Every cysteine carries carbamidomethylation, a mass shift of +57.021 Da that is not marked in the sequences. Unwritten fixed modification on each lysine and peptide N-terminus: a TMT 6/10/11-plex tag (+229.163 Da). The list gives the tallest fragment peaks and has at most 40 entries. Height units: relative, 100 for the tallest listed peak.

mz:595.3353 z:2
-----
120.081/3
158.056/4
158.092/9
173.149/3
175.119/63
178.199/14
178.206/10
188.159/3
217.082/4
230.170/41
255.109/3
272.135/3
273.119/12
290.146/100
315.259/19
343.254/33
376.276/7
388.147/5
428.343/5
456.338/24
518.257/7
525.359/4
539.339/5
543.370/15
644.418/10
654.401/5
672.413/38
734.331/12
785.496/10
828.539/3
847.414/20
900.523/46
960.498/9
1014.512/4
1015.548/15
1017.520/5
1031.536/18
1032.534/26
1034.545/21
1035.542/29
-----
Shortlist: {"LISELDDR": "99%"}
Modified residues: only the fixed ones | Mass error: +0.6 ppm | Share of listed intensity explained: 75% | Bond coverage: 7 of 7 | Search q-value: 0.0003 | From protein: Serine protease inhibitor A3M (Serpina3m, Q03734) | Residues: 193-200 | Taxon: Mus musculus | Precursor neutral mass: 1188.656 Da | Stretches of unproven order: none
What each peak is: [(290.146, "y(2)"), (175.119, "y(1)"), (900.523, "b(6)"), (230.170, "intact tag"), (672.413, "b(4)"), (343.254, "b(1)"), (456.338, "b(2)"), (847.414, "y(7)"), (315.259, "a(1)"), (1015.548, "b(7)"), (543.370, "b(3)"), (273.119, "y(2)-NH3"), (734.331, "y(6)"), (785.496, "b(5)"), (644.418, "a(4)"), (158.092, "y(1)-NH3"), (518.257, "y(4)"), (388.147, "y(3)-NH3"), (428.343, "a(2)"), (654.401, "b(4)-H2O"), (217.082, "SE internal"), (525.359, "b(3)-H2O"), (272.135, "y(2)-H2O")]

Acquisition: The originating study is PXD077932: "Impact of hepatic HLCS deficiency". Sample: Mus musculus. Experimental condition: run type: fraction series; material: liver; genotype: Hlcs floxed; time: 24 h fasted; tmt mix: eGFP-injected control and iCre-injected Hlcs liver knockout; fraction: 17. Peptides were generated by digestion with trypsin. Measured on Orbitrap Fusion Lumos (HCD).